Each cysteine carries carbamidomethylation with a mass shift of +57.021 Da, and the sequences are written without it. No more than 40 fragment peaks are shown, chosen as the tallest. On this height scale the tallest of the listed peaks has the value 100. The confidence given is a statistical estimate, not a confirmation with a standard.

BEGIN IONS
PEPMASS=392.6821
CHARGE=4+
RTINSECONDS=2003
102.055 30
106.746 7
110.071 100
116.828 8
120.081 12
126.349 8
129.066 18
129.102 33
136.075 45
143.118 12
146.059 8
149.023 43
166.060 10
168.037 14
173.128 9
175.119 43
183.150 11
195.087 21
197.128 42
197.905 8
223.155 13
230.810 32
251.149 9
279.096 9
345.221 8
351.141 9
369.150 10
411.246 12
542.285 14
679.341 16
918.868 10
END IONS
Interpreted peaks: [(175.119, "y1 +R"), (411.246, "y3 +VH"), (542.285, "y4 +M"), (679.341, "y5 +H"), (195.087, "b2 +HG"), (369.150, "b4 +SS"), (351.141, "b4-H2O"), (223.155, "LH-CO internal"), (251.149, "LH internal"), (279.096, "DY internal"), (102.055, "immonium E"), (110.071, "immonium H"), (136.075, "immonium Y")]
Proposed peptide: HGSSEDYLHMVHR
Confidence: 99%
PTMs: none | Elemental formula: C66H98N22O21S | Precursor mass error: -0.3 ppm | Matched intensity: 53% | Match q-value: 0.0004 | Protein's organism: Homo sapiens | Order not shown by the fragments: H1-G2, E5-L8, V11-H12

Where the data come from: The biological material was derived from Homo sapiens. The protein sample was treated with trypsin for digestion. MS/MS on LTQ Orbitrap Velos, fragmentation by HCD.